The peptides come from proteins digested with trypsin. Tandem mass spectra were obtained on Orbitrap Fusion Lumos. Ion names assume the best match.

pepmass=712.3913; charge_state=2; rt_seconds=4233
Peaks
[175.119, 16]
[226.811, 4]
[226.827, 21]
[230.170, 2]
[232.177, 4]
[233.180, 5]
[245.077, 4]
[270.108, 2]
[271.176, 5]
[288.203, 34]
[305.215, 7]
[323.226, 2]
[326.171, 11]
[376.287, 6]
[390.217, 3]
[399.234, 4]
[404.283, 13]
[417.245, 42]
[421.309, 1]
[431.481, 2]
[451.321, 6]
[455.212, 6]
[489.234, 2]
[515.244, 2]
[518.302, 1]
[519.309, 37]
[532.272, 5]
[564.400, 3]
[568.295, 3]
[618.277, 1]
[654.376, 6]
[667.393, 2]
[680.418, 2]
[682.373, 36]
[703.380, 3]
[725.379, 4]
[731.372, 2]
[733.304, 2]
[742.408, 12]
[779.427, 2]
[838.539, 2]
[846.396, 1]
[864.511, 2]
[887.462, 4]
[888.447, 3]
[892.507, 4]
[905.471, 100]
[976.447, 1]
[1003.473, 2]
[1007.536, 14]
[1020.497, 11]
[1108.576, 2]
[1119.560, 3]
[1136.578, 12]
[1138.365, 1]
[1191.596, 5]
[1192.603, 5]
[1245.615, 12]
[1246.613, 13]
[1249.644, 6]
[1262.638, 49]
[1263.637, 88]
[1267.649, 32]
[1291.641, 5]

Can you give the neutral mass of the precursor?
Multiplying (m/z − 1.00728) by 2 gives a neutral mass of 1422.768 Da.

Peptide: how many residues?
Peptide length = 9 residues.

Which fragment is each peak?
y1 +R at 175.119; y2 +L at 288.203; y3 +E at 417.245; y4 +D at 532.272; y6 +PL at 742.408; y7 +Y at 905.471; y8 +D at 1020.497; b1 +[+304.2071]-V at 404.283; b2 +D at 519.309; b3 +Y at 682.373; b4 +P at 779.427; b5 +L at 892.507; b6 +D at 1007.536; b7 +E at 1136.578; y2-NH3 at 271.176; y3-H2O at 399.234; y4-NH3 at 515.244; y6-NH3 at 725.379; y7-H2O at 887.462; y7-NH3 at 888.447; y8-NH3 at 1003.473; a1 at 376.287; a3 at 654.376; a5 at 864.511; a7 at 1108.576; p-H2O 2+ at 703.380; int(DE) at 245.077; int(PLD) at 326.171; int(PLDE) at 455.212; int(DYPL) at 489.234; int(PLDEL) at 568.295; whole tag at 305.215

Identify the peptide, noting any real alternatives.
- [+304.2071]-VDYPLDELR (0.99)

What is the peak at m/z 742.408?
m/z 742.408 = y6; the last 6 residues (PLDELR), charge 1+.